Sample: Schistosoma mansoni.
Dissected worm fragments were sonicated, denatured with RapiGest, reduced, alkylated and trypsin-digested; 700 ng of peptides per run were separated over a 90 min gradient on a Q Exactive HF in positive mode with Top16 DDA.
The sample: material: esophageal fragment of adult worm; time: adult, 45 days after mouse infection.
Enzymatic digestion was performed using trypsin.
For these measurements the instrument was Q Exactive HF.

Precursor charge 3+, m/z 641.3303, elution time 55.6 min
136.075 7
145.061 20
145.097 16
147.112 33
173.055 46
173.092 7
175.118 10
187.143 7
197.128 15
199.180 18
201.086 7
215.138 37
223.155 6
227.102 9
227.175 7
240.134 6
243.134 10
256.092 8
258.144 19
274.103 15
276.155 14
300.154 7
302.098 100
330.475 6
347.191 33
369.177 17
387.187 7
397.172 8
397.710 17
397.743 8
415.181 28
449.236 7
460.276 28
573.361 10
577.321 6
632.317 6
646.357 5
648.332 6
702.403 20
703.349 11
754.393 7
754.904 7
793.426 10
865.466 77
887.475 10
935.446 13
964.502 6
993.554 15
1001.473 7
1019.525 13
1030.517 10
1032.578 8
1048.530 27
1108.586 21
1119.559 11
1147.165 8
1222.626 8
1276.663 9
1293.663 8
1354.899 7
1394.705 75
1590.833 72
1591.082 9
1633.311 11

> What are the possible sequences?
N[Deamidated]GELITANDKYEILAEK 0.95

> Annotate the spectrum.
imm Y 136.075
a(2) 145.061
internal-TA-CO 145.097
y(1) 147.112
b(2) 173.055
internal-TA 173.092
internal-IT-CO 187.143
internal-IT-H2O 197.128
internal-LI-CO 199.180
internal-AE 201.086
internal-IT 215.138
internal-LI 227.175
internal-EL 243.134
y(2)-H2O 258.144
a(3) 274.103
y(2) 276.155
internal-GEL 300.154
b(3) 302.098
y(3) 347.191
a(4) 387.187
b(4)-H2O 397.172
b(4) 415.181
y(4) 460.276
y(5) 573.361
y(6) 702.403
y(13)^2 754.393
y(7) 865.466
y(8) 993.554
y(9) 1108.586
y(10) 1222.626
y(11) 1293.663
y(12) 1394.705

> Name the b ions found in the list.
b2, b3 and b4.

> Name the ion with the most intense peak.
mz=302.098; ion=b(3); description=the first 3 residues (NGE), charge 1+